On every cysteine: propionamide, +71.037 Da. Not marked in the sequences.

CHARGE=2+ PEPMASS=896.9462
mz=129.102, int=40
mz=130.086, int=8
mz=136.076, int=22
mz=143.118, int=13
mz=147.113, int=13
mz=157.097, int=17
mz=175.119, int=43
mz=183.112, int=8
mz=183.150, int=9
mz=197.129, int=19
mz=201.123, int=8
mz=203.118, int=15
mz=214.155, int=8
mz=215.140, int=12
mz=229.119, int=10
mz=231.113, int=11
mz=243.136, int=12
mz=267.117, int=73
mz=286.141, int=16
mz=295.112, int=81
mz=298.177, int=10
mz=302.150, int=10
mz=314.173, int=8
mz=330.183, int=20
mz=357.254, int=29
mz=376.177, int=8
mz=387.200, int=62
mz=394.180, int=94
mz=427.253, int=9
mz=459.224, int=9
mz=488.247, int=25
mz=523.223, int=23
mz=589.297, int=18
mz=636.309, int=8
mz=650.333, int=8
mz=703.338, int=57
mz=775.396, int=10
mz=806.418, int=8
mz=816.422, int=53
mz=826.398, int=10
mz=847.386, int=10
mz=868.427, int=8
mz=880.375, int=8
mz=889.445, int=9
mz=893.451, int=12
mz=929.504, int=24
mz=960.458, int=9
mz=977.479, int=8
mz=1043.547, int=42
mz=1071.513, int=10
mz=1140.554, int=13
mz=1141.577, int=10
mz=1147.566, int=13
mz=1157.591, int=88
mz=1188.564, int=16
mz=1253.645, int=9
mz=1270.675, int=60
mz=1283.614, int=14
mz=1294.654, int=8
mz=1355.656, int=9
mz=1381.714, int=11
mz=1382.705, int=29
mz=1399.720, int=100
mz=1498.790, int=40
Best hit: M[Oxidation]FVELNNLLNTTPDR (99%)
Modified residues: oxidation on M1
Molecular formula: C77H125N21O26S
Precursor mass error: -2.6 ppm
Matched intensity: 70%
Cleavages seen: 12 of 14
Protein's organism: Homo sapiens
Residues the ladder does not order: M1-F2, P13-D14
Assigned peaks:
mz=129.102, int=40, ion=unassigned
mz=130.086, int=8, ion=unassigned
mz=136.076, int=22, ion=unassigned
mz=143.118, int=13, ion=unassigned
mz=147.113, int=13, ion=unassigned
mz=157.097, int=17, ion=unassigned
mz=175.119, int=43, ion=y1
mz=183.112, int=8, ion=unassigned
mz=183.150, int=9, ion=unassigned
mz=197.129, int=19, ion=unassigned
mz=201.123, int=8, ion=VE-CO internal
mz=203.118, int=15, ion=unassigned
mz=214.155, int=8, ion=unassigned
mz=215.140, int=12, ion=EL-CO internal
mz=229.119, int=10, ion=VE internal
mz=231.113, int=11, ion=b2-CH4SO
mz=243.136, int=12, ion=EL internal
mz=267.117, int=73, ion=a2
mz=286.141, int=16, ion=unassigned
mz=295.112, int=81, ion=b2
mz=298.177, int=10, ion=unassigned
mz=302.150, int=10, ion=unassigned
mz=314.173, int=8, ion=unassigned
mz=330.183, int=20, ion=b3-CH4SO
mz=357.254, int=29, ion=unassigned
mz=376.177, int=8, ion=unassigned
mz=387.200, int=62, ion=y3
mz=394.180, int=94, ion=b3
mz=427.253, int=9, ion=unassigned
mz=459.224, int=9, ion=b4-CH4SO
mz=488.247, int=25, ion=y4
mz=523.223, int=23, ion=b4
mz=589.297, int=18, ion=y5
mz=636.309, int=8, ion=b5
mz=650.333, int=8, ion=unassigned
mz=703.338, int=57, ion=y6
mz=775.396, int=10, ion=unassigned
mz=806.418, int=8, ion=unassigned
mz=816.422, int=53, ion=y7
mz=826.398, int=10, ion=unassigned
mz=847.386, int=10, ion=unassigned
mz=868.427, int=8, ion=unassigned
mz=880.375, int=8, ion=unassigned
mz=889.445, int=9, ion=unassigned
mz=893.451, int=12, ion=unassigned
mz=929.504, int=24, ion=y8
mz=960.458, int=9, ion=b8-NH3
mz=977.479, int=8, ion=b8
mz=1043.547, int=42, ion=y9
mz=1071.513, int=10, ion=unassigned
mz=1140.554, int=13, ion=unassigned
mz=1141.577, int=10, ion=unassigned
mz=1147.566, int=13, ion=unassigned
mz=1157.591, int=88, ion=y10
mz=1188.564, int=16, ion=unassigned
mz=1253.645, int=9, ion=y11-NH3
mz=1270.675, int=60, ion=y11
mz=1283.614, int=14, ion=unassigned
mz=1294.654, int=8, ion=unassigned
mz=1355.656, int=9, ion=unassigned
mz=1381.714, int=11, ion=y12-H2O
mz=1382.705, int=29, ion=y12-NH3
mz=1399.720, int=100, ion=y12
mz=1498.790, int=40, ion=y13

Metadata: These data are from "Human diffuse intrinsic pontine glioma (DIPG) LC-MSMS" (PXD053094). In terms of species, the sample is from Homo sapiens. Proteins were digested with trypsin. Note that the data were acquired on Q Exactive HF with HCD fragmentation.